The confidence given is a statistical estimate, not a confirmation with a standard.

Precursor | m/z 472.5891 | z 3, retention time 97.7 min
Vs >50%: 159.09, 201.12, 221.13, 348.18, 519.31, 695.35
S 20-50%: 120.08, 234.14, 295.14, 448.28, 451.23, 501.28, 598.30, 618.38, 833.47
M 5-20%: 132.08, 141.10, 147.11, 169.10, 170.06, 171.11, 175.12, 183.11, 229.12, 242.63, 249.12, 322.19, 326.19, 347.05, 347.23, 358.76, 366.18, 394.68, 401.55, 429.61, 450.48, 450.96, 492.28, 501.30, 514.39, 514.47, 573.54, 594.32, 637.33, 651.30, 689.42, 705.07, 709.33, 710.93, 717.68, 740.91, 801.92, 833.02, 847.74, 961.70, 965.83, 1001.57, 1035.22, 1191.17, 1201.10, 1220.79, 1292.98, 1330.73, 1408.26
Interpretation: DLWPAGSAVATLSK (prob. 99%)
Chemical formula: C64H102N16O20; Monoisotopic mass: 1414.7456 Da; Error: -0.1 ppm; Backbone bonds with an ion: 10 of 13; Measured neutral mass: 1414.745 Da
Assignments: {"y1": 147.11, "immonium W": 159.09, "a2": 201.12, "b2": 229.12, "y2": 234.14, "y3": 347.23, "y4": 448.28, "y11-H2O(2+)": 492.28, "y11(2+)": 501.28, "y5-H2O": 501.30, "y5": 519.31, "y12(2+)": 594.32, "y6": 618.38, "y7": 689.42, "b7-H2O": 709.33, "y9": 833.47, "y11": 1001.57}

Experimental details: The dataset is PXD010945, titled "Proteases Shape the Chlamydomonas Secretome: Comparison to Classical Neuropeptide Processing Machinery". The sample was sourced from Chlamydomonas reinhardtii. Conditions of this sample: material: soluble secretome of mating gametes; extract: SDS-PAGE gel slice, tryptic digest. The protein sample was treated with trypsin for digestion. Data were collected on Orbitrap Fusion.